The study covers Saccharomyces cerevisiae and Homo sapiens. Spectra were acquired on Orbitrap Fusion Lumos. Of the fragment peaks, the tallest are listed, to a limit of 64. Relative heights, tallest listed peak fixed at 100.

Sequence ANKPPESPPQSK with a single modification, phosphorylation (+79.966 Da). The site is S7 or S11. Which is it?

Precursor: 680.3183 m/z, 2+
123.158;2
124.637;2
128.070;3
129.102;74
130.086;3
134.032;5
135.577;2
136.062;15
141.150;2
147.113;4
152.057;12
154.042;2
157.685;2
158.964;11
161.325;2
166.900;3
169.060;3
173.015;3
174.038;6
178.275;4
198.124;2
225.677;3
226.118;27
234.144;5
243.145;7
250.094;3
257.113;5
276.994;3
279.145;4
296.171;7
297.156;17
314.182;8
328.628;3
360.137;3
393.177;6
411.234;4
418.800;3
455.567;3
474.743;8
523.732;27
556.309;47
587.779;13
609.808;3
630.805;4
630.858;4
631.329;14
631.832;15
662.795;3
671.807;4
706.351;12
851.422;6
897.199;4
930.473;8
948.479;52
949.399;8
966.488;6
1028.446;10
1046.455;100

The site turns out to be S7: ANKPPES(ph)PPQSK. A modification at S7 accounts for y2 at 234.144 and y5 at 556.309, whereas one at S11 does not.

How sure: 99%
Marked peaks: y1-H2O (129.10); y1-NH3 (130.09); y1 (147.11); b2-NH3 (169.06); internal PQ-CO (198.12); internal PQ (226.12); y2 (234.14); internal NK (243.15); b3-H2O (296.17); b3-NH3 (297.16); b3 (314.18); b4 (411.23); y9-H3PO4++ (474.74); y9++ (523.73); y5 (556.31); y10++ (587.78); parent-H3PO4++ (631.33); parent-H3PO4++ iso1 (631.83); parent-NH3++ (671.81); b7-H3PO4 (706.35); y8-H3PO4 (851.42); y9-H3PO4 (948.48); y8 (949.40); y9-H2O (1028.45); y9 (1046.46)